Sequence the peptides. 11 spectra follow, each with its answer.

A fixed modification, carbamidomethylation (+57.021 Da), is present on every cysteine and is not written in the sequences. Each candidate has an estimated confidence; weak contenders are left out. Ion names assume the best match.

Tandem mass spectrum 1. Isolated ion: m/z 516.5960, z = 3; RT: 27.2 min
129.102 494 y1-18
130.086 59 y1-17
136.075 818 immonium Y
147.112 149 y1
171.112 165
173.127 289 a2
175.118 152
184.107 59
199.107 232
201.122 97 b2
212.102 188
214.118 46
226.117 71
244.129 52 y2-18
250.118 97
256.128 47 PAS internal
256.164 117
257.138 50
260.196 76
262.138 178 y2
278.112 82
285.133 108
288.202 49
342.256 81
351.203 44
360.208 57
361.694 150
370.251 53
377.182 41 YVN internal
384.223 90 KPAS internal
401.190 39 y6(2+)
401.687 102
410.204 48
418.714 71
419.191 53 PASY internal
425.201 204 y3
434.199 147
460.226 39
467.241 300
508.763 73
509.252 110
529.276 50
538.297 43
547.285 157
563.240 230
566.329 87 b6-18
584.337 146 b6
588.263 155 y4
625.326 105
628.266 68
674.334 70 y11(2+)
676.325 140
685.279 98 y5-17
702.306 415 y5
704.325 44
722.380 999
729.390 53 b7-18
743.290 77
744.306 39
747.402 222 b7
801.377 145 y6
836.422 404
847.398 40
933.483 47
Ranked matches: {"TVKPASYVNYYDK": "99%"}
Chemical formula: C72H106N16O22
From protein: Eukaryotic translation initiation factor 3 subunit A (egl-45, P34339)

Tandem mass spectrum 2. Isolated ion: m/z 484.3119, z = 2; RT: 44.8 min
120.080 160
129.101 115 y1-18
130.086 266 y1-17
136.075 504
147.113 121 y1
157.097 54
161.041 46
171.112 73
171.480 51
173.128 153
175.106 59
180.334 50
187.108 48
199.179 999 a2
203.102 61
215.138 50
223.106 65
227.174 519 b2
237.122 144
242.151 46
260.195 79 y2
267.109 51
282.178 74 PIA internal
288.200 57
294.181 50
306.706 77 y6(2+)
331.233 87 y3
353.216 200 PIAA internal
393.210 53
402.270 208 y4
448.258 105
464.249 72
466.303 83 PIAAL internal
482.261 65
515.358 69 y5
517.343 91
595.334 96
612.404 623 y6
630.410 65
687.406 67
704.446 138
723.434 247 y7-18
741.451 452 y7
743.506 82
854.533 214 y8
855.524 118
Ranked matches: {"LLEPIAALK": "99%"}
Chemical formula: C46H82N10O12
From protein: snRNA-activating protein complex subunit 1 (snpc-1.1, Q17694)

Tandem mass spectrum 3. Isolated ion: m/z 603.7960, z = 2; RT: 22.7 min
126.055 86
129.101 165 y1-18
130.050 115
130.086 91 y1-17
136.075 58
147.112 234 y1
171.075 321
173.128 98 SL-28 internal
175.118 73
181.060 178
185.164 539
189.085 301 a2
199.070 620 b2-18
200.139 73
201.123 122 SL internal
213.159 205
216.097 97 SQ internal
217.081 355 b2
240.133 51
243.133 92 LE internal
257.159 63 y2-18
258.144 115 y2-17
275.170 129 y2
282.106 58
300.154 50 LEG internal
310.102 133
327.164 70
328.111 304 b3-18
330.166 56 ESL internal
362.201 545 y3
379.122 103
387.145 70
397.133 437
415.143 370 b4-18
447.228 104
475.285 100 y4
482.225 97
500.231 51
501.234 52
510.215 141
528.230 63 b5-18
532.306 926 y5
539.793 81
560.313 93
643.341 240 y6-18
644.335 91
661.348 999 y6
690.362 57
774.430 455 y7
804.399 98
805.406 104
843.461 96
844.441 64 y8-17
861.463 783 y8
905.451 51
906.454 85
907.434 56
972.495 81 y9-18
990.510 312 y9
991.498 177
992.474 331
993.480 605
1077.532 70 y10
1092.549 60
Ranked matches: {"ESESLEGLSQK": "99%"}
Chemical formula: C49H83N13O22
From protein: Histone-lysine N-methyltransferase met-2 (met-2, P34544)

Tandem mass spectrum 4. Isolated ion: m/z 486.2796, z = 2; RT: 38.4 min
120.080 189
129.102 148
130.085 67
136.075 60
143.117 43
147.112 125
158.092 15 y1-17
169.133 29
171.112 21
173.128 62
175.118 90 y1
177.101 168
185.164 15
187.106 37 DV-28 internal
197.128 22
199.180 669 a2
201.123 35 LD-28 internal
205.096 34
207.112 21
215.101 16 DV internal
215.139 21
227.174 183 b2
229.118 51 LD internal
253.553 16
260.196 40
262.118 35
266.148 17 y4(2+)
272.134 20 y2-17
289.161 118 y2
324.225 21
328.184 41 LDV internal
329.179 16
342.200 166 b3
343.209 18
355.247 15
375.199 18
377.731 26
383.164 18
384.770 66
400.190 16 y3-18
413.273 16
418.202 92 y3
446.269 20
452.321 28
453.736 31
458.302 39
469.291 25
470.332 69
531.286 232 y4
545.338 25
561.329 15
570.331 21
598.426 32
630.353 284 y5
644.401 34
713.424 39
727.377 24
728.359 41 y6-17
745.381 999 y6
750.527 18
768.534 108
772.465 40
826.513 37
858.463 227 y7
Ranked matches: {"LLDVLENR": "99%"}
Chemical formula: C42H74N12O14
From protein: Probable ATP-dependent RNA helicase DDX23 (ddx-23, Q95QN2)

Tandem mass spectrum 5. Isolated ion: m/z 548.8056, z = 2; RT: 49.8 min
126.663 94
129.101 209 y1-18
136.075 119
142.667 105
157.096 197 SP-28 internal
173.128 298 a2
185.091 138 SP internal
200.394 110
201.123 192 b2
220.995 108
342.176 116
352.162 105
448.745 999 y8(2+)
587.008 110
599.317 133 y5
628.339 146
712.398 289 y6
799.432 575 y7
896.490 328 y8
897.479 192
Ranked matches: {"LSPSLSFFAK": "90%"}
Chemical formula: C53H81N11O14

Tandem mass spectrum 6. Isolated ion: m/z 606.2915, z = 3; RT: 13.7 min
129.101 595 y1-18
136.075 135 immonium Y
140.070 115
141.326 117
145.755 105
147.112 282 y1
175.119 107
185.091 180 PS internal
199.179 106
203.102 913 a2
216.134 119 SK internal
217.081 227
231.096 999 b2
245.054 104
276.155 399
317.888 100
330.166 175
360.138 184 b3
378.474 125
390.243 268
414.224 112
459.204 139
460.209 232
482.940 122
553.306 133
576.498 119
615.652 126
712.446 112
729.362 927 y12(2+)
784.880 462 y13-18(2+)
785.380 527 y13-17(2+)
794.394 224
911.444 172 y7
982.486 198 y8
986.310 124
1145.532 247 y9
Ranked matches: {"TEEPSKYAETENYKK": "90%"}
Chemical formula: C79H121N19O30
From protein: RRM domain-containing protein (hrpr-1, Q9NLD1)

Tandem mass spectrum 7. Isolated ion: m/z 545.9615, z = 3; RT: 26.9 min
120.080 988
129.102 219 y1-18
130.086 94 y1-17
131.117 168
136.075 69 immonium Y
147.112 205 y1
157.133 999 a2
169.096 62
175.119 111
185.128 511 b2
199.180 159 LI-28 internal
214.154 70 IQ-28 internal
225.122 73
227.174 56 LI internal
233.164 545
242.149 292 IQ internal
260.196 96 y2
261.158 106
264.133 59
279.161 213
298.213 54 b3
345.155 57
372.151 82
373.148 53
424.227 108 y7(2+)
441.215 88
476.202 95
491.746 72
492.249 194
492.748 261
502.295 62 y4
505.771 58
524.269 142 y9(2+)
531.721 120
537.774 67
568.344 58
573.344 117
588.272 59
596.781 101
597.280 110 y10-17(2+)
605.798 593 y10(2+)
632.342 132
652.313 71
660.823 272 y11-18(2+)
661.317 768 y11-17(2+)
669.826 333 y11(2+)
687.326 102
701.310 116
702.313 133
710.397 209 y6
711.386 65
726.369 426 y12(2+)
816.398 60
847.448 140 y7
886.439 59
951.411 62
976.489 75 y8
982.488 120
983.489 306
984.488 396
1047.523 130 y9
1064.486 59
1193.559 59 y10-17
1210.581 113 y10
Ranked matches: {"ALIQYAEHHANQLK": "90%"}
Chemical formula: C73H114N22O21
From protein: Pinin/SDK/MemA protein domain-containing protein (pnn-1, Q95ZQ5)

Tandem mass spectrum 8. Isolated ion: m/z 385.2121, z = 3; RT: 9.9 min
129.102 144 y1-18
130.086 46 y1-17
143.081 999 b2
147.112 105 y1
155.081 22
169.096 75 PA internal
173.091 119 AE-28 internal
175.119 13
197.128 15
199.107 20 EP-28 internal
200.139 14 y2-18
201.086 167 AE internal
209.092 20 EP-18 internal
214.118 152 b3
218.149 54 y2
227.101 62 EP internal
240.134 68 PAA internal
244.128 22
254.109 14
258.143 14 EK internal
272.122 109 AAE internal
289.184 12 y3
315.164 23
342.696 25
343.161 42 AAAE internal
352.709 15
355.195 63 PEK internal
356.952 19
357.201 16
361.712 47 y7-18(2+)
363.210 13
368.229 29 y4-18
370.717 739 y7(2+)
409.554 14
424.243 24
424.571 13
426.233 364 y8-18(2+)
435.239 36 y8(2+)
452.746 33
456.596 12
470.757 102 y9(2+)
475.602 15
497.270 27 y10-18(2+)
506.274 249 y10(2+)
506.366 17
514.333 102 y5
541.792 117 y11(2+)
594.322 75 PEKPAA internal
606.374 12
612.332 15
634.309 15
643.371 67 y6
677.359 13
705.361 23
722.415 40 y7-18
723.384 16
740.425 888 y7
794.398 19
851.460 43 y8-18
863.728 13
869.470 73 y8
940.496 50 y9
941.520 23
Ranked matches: {"AAAAEPEKPAAK": "99%"}
Chemical formula: C50H84N14O17
From protein: UNC-34 (unc-34, G5EG53)

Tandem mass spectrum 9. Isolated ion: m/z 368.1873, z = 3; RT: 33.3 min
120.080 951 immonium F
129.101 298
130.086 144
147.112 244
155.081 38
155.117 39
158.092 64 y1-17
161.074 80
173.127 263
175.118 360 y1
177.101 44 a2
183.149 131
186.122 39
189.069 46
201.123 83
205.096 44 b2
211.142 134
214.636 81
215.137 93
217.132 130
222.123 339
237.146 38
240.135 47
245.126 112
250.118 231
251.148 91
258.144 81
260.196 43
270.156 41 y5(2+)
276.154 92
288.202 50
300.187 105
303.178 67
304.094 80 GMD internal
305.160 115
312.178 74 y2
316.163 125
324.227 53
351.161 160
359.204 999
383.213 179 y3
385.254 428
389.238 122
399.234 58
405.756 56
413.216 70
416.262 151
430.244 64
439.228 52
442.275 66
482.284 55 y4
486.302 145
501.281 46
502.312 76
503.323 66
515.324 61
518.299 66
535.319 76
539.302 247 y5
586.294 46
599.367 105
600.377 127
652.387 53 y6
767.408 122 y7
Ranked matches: {"FGMDLGVAHR": "99%"}
Chemical formula: C48H75N15O13S
From protein: Ubiquitin-conjugating enzyme E2 J2 (ubc-15, A0A1T5HUK0)

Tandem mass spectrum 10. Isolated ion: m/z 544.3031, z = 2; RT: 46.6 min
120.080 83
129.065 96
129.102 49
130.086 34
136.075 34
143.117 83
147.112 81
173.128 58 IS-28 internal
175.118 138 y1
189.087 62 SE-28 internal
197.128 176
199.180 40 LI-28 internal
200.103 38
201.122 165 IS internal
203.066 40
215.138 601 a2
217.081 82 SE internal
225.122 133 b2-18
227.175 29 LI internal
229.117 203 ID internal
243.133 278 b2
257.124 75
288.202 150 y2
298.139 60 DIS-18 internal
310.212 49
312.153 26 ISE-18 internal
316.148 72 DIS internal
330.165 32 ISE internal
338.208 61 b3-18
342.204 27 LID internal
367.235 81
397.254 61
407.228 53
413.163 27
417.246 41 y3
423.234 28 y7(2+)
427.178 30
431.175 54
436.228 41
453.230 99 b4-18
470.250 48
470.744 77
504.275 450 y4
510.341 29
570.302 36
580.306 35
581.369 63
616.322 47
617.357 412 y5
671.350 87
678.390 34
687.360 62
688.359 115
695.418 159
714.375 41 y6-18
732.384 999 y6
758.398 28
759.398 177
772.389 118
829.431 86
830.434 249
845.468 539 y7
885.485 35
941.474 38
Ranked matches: {"ELIDISELR": "99%"}
Chemical formula: C47H82N12O17
From protein: N-terminal acetyltransferase B complex subunit NAA25 homolog (cra-1, Q21986)

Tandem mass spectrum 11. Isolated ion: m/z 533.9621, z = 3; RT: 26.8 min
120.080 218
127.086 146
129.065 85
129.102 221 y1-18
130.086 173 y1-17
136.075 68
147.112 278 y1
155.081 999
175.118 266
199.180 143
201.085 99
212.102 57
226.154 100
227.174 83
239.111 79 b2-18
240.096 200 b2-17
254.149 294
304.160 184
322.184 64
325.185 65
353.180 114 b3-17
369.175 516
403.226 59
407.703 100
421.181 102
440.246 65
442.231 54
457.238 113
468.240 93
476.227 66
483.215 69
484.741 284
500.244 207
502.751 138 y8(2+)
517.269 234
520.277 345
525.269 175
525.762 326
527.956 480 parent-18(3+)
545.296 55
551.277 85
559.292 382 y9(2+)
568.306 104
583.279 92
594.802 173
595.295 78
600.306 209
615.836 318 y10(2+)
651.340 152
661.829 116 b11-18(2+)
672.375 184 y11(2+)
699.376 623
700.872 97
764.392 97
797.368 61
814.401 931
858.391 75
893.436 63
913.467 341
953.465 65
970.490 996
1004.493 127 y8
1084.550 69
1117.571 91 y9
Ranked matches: {"QQIIIEEDRNTIK": "90%"}
Chemical formula: C68H118N20O24
From protein: Vacuolar protein sorting-associated protein 11 homolog (vps-11, Q09600)

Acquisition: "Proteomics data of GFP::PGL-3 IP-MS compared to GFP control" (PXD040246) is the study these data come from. Biological source: Caenorhabditis elegans. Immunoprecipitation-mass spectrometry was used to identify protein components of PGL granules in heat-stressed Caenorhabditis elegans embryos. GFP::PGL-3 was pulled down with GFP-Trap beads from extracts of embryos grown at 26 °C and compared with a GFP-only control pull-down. Proteins were proteolysed with trypsin. Precursors were fragmented using HCD; instrument: Orbitrap Exploris 480.